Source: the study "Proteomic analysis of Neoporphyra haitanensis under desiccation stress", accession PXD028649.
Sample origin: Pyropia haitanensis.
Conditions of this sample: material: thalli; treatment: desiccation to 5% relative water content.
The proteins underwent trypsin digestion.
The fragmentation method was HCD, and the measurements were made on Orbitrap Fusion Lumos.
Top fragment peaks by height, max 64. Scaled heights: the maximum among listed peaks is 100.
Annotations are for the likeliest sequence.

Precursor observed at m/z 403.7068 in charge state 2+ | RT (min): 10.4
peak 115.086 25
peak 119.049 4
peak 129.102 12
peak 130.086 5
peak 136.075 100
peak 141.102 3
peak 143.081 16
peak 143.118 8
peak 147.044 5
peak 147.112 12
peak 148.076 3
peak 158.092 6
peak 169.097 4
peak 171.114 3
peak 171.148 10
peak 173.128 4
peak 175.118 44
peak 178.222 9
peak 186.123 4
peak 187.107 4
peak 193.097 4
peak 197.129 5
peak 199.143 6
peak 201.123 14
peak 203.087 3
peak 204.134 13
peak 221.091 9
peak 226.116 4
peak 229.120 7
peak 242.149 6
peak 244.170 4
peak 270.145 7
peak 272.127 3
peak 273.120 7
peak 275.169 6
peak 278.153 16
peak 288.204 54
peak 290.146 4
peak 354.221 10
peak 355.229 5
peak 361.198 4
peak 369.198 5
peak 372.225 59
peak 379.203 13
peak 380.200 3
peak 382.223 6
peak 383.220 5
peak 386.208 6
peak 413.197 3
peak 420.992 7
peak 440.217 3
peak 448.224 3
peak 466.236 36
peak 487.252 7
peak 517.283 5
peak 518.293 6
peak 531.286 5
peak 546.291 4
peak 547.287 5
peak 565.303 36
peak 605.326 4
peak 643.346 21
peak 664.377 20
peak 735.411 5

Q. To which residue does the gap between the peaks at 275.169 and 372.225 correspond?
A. gap=97.056; residue=proline (P); residue mass=97.053

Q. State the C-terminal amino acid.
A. It is lysine (K).

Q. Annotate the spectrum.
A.
147.112	y1 +K
204.134	y2 +G
275.169	y3 +A
372.225	y4 +P
487.252	y5 +D
643.346	y7 +GV
221.091	b2 +YG
129.102	y1-18
130.086	y1-17
186.123	y2-18
187.107	y2-17
193.097	a2
226.116	internal PAG
136.075	immonium Y

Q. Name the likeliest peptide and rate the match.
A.
1) YGVDPAGK [99%]

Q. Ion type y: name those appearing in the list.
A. y1, y2, y3, y4, y5 and y7.

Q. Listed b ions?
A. b2.

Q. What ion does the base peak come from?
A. The identity of the m/z 136.075 peak is immonium Y: the immonium ion of tyrosine.